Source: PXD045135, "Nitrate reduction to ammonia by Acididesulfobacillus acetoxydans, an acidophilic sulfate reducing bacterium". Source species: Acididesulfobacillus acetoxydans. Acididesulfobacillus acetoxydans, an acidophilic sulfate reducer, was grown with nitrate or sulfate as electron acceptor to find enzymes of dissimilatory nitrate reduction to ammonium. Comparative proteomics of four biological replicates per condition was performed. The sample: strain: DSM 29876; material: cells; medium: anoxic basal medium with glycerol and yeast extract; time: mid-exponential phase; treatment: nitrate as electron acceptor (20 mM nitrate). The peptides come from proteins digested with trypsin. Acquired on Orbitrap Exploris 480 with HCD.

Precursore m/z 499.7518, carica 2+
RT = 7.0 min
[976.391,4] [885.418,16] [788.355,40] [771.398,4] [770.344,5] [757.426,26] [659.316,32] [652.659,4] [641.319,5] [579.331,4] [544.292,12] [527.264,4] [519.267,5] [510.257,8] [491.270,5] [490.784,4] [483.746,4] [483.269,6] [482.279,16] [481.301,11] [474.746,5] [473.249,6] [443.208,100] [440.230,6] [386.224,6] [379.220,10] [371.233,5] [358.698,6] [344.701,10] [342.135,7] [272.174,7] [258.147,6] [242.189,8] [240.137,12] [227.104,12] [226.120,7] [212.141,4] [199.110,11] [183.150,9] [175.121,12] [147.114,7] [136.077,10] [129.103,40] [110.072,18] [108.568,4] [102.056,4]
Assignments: 175.121 -> y1 | 272.174 -> y2 | 386.224 -> y3 | 473.249 -> y4 | 544.292 -> y5 | 659.316 -> y6 | 788.355 -> y7 | 885.418 -> y8 | 443.208 -> y8 2+ | 527.264 -> y5-NH3 | 770.344 -> y7-H2O | 183.150 -> a2 | 199.110 -> internal-PE-CO | 227.104 -> internal-PE | 342.135 -> internal-PED | 102.056 -> immonium E
Best candidate: LPEDASNPR [99%]
Chemical formula: C41H67N13O16; Precursor error: +6.2 ppm; Bond coverage: 8 of 8; From protein: Glutamate decarboxylase (DEACI_2571, A0A8S0X5T0); Position in protein: 33-41; Protein's organism: Acididesulfobacillus acetoxydans; Neutral mass: 997.489 Da; Order not shown by the fragments: none